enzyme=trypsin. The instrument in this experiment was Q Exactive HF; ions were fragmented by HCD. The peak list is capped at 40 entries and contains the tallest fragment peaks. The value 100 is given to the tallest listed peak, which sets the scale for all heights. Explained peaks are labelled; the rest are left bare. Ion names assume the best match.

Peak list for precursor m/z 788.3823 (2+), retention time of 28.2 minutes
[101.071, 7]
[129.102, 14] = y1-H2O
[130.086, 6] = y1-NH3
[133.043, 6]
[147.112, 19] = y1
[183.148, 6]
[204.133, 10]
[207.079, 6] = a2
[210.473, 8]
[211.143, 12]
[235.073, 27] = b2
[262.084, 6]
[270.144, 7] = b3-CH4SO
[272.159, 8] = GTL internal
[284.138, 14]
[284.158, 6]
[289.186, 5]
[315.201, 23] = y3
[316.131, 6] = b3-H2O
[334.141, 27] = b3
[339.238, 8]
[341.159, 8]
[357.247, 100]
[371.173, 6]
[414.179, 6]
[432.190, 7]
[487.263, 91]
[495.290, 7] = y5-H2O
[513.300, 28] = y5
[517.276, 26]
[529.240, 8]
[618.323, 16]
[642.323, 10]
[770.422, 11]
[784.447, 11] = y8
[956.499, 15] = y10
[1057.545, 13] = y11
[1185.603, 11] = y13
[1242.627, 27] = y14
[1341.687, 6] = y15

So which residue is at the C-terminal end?
Lysine (K)

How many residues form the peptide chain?
17 residues.

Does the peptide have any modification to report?
Yes, the peptide bears oxidation on M1.

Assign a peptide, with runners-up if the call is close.
M(+15.99)SVGGATGDGTLPTPAK (0.99)